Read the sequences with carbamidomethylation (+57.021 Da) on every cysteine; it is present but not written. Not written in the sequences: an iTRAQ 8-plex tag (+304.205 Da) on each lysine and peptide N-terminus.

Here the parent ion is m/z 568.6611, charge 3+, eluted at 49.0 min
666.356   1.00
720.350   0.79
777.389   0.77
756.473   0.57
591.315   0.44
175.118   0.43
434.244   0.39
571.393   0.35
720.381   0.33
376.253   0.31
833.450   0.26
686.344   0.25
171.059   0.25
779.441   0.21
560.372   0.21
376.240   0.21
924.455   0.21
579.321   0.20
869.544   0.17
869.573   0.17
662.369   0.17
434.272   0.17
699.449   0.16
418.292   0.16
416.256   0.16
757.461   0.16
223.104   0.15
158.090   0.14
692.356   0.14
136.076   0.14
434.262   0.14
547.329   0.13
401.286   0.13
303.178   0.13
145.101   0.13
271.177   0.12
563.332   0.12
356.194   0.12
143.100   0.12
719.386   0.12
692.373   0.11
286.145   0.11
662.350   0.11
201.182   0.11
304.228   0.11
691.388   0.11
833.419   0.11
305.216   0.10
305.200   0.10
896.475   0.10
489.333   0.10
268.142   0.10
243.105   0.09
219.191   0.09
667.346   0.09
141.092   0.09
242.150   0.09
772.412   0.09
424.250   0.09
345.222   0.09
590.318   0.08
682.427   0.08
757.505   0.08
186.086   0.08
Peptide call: LAAMLTLPEDVAR, more likely than not; or LASARRAEELGAR, less likely
The evidence is split between these peptides.
Explained peaks, assuming the first:
175.118 y1
345.222 y3
686.344 y6
418.292 b1
489.333 b2
560.372 b3
158.090 y1-NH3
286.145 y5-H2O²⁺

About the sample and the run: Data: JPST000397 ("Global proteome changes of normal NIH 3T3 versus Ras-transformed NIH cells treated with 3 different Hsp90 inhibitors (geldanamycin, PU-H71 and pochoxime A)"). Organism(s): Mus musculus. Recorded for this sample: material: cultured fibroblast cells; time: 24 h treatment; medium: DMEM with 10% fetal bovine serum; mixed in run: normal NIH-3T3 and Ras-transformed NIH-3T3 cells treated with vehicle (DMSO), geldanamycin, PU-H71 or pochoxime A. The proteins were cleaved with trypsin. Spectra were acquired on TripleTOF 5600.